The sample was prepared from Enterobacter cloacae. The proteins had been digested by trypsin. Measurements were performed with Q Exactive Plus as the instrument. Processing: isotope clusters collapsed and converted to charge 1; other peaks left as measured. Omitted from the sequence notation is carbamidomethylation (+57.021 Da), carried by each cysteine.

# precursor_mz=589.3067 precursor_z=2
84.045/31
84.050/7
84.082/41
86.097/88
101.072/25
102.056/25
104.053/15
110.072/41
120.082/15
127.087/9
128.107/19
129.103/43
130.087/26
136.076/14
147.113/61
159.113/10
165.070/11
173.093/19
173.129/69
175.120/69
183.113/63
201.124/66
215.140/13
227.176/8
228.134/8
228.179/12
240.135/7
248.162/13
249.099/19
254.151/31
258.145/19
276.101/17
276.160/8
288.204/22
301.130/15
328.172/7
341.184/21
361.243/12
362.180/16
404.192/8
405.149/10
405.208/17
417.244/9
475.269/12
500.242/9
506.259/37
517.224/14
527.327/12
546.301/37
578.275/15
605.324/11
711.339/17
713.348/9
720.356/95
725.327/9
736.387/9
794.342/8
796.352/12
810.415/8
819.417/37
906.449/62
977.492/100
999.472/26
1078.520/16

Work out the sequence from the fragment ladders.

Converting the precursor at m/z 589.3067 (2+) to neutral mass gives 1176.599 Da.

Reading the y ions from the C-terminus, with water plus a proton (19.018) as the start:
y1 147.113: +128.095 = K
y(n) 405.208: +258.095 = possibly E + E
y(n) 506.259: +101.051 = T
y(n) 605.324: +99.065 = V
y(n) 720.356: +115.032 = D
y(n) 819.417: +99.061 = V
y(n) 906.449: +87.032 = S
y(n) 977.492: +71.043 = A
y(n) 1078.520: +101.028 = T
Between the last y ion and the whole peptide (MH+): 99.09 = V

Sequence with mass gaps: VTASVDVT[258.095 Da]K.

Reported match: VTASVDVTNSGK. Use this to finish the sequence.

258.095: NSG, 258.096 by calculation
Its calculated mass is 1176.599 Da, and the precursor gives 1176.599.

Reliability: 0.99
Fragment assignments: 147.113 -> y1 +K | 405.208 -> y4 +NSG | 506.259 -> y5 +T | 605.324 -> y6 +V | 720.356 -> y7 +D | 819.417 -> y8 +V | 906.449 -> y9 +S | 977.492 -> y10 +A | 1078.520 -> y11 +T | 201.124 -> b2 +VT | 129.103 -> y1-18 | 130.087 -> y1-17 | 183.113 -> b2-18 | 254.151 -> b3-18 | 341.184 -> b4-18 | 173.129 -> a2 | 173.093 -> internal TA | 240.135 -> internal ASV-18 | 258.145 -> internal ASV | 84.082 -> K-17 immonium